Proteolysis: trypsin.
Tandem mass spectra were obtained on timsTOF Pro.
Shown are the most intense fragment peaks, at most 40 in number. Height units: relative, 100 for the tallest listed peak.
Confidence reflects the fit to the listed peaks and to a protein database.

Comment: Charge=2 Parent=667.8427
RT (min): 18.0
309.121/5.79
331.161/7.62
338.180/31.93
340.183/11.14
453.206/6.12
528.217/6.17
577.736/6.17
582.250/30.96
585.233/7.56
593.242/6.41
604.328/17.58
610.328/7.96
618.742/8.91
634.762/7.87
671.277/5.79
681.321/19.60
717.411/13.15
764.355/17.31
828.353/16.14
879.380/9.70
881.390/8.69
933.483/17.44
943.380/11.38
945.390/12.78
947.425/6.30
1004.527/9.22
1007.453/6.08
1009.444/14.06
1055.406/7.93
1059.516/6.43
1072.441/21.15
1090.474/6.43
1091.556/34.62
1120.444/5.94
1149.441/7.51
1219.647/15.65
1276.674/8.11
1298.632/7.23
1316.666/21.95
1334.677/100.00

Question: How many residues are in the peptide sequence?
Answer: Peptide length = 12 residues.

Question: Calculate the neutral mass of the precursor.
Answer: 1333.671 Da; that is (m/z − 1.00728) times 2.

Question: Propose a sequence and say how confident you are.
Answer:
1) DKSASEISEIQK, confident

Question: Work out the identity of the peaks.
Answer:
331.161,b3
604.328,y5
610.328,y11++
717.411,y6
933.483,y8
947.425,b9
1004.527,y9
1091.556,y10
1219.647,y11
1334.677,precursor
Another precursor seems to contribute: NM(+15.99)QDM(+15.99)VEDYR (2+), giving y2 338.180, y3 453.206, y4 582.250, y5 681.321, y6 828.353, y7 943.380